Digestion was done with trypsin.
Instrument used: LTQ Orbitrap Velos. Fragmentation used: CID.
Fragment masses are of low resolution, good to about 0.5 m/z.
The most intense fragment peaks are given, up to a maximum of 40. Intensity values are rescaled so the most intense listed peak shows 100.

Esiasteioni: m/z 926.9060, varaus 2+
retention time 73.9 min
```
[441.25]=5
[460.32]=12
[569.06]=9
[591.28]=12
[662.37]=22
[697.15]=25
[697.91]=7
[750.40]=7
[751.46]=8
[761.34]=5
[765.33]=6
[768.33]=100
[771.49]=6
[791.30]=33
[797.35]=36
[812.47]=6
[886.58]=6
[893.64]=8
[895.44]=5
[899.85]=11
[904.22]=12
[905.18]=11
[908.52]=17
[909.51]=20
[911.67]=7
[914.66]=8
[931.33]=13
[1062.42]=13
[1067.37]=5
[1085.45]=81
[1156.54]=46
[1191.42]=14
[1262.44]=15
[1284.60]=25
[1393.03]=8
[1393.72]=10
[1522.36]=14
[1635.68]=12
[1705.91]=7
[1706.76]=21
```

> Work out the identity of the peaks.
y4 460.32
y5 591.28
y6 662.37
y7 791.30
y9 1085.45
y10 1156.54
y11 1284.60
y13++ 771.49
b4 441.25
b5 569.06
b6 697.15
b7 768.33
b8 931.33
b9 1062.42
b10 1191.42
b11 1262.44
b12 1393.72
b14 1635.68
b15 1706.76
y9-H2O 1067.37
b7-H2O 750.40
b7-NH3 751.46

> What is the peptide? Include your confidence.
[Gln->pyro-Glu]-QAEEQQAYMEAMELAK (prob. 99%)

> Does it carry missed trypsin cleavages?
Zero missed sites.

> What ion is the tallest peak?
Identity of m/z 768.33: b7 - the first 7 residues (QAEEQQA), charge 1+.

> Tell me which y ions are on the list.
y4, y5, y6, y7, y9, y10, y11 and y13.

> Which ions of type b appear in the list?
b4, b5, b6, b7, b8, b9, b10, b11, b12, b14 and b15.